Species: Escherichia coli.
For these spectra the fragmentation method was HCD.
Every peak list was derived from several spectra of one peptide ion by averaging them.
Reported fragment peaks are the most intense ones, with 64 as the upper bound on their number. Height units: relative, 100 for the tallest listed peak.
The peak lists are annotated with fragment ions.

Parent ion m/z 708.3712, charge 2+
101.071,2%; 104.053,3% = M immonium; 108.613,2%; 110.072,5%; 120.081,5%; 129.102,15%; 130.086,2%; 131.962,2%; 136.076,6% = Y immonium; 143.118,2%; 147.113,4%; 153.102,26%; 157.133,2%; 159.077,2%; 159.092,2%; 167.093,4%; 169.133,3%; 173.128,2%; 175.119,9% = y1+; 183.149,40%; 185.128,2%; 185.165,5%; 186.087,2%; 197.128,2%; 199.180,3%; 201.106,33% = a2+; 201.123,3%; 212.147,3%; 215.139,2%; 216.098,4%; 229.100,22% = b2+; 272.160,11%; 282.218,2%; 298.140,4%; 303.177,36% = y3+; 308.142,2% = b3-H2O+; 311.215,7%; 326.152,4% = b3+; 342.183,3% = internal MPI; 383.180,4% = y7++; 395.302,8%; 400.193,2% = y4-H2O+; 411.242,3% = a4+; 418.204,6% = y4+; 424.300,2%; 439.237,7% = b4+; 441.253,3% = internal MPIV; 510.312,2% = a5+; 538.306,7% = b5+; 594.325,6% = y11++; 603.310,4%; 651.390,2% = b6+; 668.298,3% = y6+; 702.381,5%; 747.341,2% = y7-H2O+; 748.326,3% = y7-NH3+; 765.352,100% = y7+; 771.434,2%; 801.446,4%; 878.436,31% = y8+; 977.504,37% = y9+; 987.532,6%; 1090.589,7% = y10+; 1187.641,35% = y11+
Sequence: PMPIVIPSYN[Deamidated]GAR, probability 0.99
Elemental formula: C64H102N16O18S; Theoretical neutral mass: 1414.7279 Da; Explained intensity: 65%; Stretches of unproven order: P1-M2, S8-Y9, G11-A12